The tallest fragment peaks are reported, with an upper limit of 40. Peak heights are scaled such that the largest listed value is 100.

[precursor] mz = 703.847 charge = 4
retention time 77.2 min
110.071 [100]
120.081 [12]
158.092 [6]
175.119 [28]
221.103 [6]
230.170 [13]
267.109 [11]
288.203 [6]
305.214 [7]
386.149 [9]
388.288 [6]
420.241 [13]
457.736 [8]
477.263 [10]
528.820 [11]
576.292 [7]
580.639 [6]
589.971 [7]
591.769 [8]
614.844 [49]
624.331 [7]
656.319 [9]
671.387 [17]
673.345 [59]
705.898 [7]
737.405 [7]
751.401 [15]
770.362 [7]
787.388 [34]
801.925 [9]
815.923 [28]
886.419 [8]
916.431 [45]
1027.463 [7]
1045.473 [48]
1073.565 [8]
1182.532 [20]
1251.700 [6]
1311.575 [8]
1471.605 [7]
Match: [TMTpro]-DGFK[TMTpro]GDLC[Carbamidomethyl]EHEENPC[Carbamidomethyl]QLR [0.99]
PTMs: a TMTpro tag on the N-terminus, a TMTpro tag on K4, carbamidomethylation on C8 and carbamidomethylation on C15; Elemental formula: C106[13C]14H188N30[15N]4O39S2; Share of listed intensity explained: 88%; Cleavages seen: 15 of 17; Protein: Basement membrane-specific heparan sulfate proteoglycan core protein (HSPG2, P98160); Residues: 4133-4150; Order not shown by the fragments: G5-D6, C15-Q16
Marked peaks: imm H at 110.071, y5 at 673.345, b6 2+ at 614.844, y8 at 1045.473, y7 at 916.431, y6 at 787.388, b9 2+ at 815.923, y1 at 175.119, y9 at 1182.532, b7 2+ at 671.387, b8 2+ at 751.401, b1 at 420.241, imm F at 120.081, EH internal at 267.109, b4 2+ at 528.820, b2 at 477.263, y5-NH3 at 656.319, PC[Carbamidomethyl]Q internal at 386.149, y9 2+ at 591.769, y10 at 1311.575, y6-NH3 at 770.362, y11 at 1471.605, y4 at 576.292, y8-H2O at 1027.463, b10 3+ at 589.971, whole tag at 305.214, b3 at 624.331, y1-NH3 at 158.092, y2 at 288.203

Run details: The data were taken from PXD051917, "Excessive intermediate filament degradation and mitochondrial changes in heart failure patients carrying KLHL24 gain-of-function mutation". The sample originates from Homo sapiens. Proteolysis was carried out with trypsin. The spectra come from Orbitrap Exploris 480, and fragmentation was by HCD.